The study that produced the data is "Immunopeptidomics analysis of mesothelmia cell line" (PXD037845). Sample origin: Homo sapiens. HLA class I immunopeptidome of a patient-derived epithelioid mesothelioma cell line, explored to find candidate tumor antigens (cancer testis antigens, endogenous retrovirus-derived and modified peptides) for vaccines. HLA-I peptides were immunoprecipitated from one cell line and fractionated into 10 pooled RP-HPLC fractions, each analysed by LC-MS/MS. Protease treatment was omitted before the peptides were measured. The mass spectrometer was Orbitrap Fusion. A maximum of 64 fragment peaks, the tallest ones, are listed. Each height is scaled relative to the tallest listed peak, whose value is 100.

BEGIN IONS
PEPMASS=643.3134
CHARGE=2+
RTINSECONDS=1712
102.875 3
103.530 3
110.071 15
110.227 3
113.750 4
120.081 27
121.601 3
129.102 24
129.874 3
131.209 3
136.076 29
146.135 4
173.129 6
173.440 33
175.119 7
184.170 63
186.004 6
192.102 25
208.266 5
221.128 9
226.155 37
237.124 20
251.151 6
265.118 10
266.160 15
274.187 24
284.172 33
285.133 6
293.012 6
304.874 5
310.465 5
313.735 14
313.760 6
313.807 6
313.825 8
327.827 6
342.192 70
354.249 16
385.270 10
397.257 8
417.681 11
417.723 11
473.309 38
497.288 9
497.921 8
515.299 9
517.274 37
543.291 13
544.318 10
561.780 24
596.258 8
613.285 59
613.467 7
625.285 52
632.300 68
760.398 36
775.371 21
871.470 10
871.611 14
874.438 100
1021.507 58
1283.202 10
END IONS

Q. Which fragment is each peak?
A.
- 874.438: y7+
- 632.300: y5+
- 1021.507: y8+
- 517.274: y4+
- 760.398: y6+
- 136.076: immonium Y
- 120.081: immonium F
- 274.187: y2+
- 561.780: y9++
- 237.124: a2+
- 265.118: b2+

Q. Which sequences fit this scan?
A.
- YTFNKDQDRV, probability 99%

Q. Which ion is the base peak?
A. It is y7+ at m/z 874.438: the last 7 residues (NKDQDRV), charge 1+.

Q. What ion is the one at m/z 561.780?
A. The peak at m/z 561.780 is assigned to y9++, which represents the last 9 residues (TFNKDQDRV), charge 2+.

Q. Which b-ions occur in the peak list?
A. b2.

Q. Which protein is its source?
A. UBX domain-containing protein 6 (UBXN6, Q9BZV1), residues 162 to 171.